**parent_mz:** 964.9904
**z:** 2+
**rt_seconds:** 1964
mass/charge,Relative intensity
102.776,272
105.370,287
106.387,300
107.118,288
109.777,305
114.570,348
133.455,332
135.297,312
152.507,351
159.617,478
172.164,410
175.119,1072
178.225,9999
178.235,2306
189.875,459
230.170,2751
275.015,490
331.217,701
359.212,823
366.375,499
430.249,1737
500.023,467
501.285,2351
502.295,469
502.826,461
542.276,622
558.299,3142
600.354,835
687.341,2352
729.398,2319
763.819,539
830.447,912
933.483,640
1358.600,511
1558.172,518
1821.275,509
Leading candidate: [TMT6plex]-EAAVETLSPDEPATNR
Certainty: 99%
Molecular formula: C78[13C]4H134N21[15N]O31
Theoretical neutral mass: 1927.9690 Da
Intensity explained: 46%
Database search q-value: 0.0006
Protein match: Tumor suppressor candidate 1 (Tusc1, A0A8I5ZZN7)
Location: 116-131
Organism: Rattus norvegicus
What each peak is:
175.119 → y1
230.170 → intact tag
331.217 → a1
359.212 → b1
430.249 → b2
501.285 → b3
558.299 → y5
600.354 → b4
687.341 → y6
729.398 → b5
830.447 → b6

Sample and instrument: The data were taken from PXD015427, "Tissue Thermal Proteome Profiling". Organism(s): Rattus norvegicus. The protease used was trypsin. Fragmentation was carried out by HCD, with Q Exactive as the instrument.